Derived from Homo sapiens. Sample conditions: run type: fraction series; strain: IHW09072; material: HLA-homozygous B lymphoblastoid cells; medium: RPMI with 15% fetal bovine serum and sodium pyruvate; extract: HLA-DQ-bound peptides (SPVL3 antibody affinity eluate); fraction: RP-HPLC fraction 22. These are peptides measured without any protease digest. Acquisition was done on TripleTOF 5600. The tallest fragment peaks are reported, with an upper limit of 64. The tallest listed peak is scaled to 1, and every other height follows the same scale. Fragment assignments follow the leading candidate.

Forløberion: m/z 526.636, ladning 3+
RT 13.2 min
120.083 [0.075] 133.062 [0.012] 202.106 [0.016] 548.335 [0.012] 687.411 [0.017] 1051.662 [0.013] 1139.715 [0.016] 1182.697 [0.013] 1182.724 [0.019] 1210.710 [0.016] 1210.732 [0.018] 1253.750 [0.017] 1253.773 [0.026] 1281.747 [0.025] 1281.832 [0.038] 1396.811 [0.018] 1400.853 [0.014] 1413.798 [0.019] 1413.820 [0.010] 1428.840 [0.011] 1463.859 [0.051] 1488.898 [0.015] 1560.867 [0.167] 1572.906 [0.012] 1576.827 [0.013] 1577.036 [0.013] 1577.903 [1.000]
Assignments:
m/z 133.062: y1
m/z 687.411: b6
m/z 1413.798: y13-NH3
m/z 1210.710: b11-NH3
m/z 1281.747: b12-NH3
m/z 1428.840: b13-NH3
m/z 1577.903: parent
m/z 120.083: imm(F)
Assignment: FGRIGRLVTRAAFN
ID confidence: 60%
Observed mass: 1576.886 Da